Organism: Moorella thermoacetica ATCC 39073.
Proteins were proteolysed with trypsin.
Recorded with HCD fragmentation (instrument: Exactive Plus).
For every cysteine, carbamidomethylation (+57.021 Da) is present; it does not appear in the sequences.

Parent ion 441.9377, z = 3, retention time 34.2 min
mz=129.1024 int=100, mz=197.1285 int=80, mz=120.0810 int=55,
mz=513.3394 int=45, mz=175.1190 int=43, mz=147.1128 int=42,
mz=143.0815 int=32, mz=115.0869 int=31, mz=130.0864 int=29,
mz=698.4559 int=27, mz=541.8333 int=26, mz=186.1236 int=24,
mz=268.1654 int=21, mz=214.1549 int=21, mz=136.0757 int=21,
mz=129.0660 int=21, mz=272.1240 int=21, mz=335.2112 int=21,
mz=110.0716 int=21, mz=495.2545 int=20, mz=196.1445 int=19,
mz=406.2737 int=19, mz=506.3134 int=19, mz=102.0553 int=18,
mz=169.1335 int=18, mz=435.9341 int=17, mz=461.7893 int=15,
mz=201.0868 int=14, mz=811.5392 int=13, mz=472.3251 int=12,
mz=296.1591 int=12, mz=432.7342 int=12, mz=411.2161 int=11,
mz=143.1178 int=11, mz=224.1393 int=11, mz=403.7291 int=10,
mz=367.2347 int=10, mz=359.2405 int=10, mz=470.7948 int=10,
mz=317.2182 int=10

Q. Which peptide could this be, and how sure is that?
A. QIAAELGKPVAVK (0.99)

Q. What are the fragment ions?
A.
E immonium: 102.0553
y1-H2O: 129.1024
y1-NH3: 130.0864
y1: 147.1128
a2: 214.1549
b2-H2O: 224.1393
PVA internal: 268.1654
AAE internal: 272.1240
b3-NH3: 296.1591
y3: 317.2182
PVAV internal: 367.2347
y8 2+: 406.2737
precursor-H2O 3+: 435.9341
y9-H2O 2+: 461.7893
y9 2+: 470.7948
b5-H2O: 495.2545
y10 2+: 506.3134
y5: 513.3394
y11 2+: 541.8333
y7: 698.4559
y8: 811.5392

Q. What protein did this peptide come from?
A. Succinyl-CoA synthetase (ADP-forming) beta subunit (Moth_0397, Q2RLF8), residues 34 to 46; number of other genes with the same peptide: 1.